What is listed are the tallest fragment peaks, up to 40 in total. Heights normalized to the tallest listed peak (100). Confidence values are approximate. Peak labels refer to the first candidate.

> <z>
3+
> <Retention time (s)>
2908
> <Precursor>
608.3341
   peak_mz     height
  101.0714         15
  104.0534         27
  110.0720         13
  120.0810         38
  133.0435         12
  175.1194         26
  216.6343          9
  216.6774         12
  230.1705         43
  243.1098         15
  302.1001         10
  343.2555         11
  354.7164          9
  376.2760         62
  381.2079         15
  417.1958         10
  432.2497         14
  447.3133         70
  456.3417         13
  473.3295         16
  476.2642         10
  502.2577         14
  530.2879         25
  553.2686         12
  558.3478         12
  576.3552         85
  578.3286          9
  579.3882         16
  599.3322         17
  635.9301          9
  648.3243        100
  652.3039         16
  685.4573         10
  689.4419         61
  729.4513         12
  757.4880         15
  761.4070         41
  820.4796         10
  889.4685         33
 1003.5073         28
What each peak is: 101.0714 imm Q; 104.0534 imm M; 230.1705 tag ion; 243.1098 int. QN; 376.2760 y1; 432.2497 b2; 447.3133 y2; 558.3478 y3-H2O; 576.3552 y3; 648.3243 b4; 689.4419 y4; 761.4070 b5; 820.4796 y5; 889.4685 b6; 1003.5073 b7
Plausible peptides:
* [TMT6plex]-AMTDLQNMLEAK[TMT6plex] (99%)
Modified residues: a TMT 6/10/11-plex tag on the N-terminus and a TMT 6/10/11-plex tag on K12
Calculated mass: 1821.9734 Da
Explained intensity: 63%
Bond coverage: 9 of 11
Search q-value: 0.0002
Source protein: Golgin A3 (Golga3, D3ZLD5)
Taxon: Rattus norvegicus
Observed mass: 1821.980 Da
Order taken from the database: A1-M2, T3-D4

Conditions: Derived from Rattus norvegicus. Sample conditions: material: adenohypophysis; multiplexed conditions: negative control and GnRH (gonadorelin) treated. Protein cleavage by trypsin. MS/MS on Q Exactive HF, fragmentation by HCD.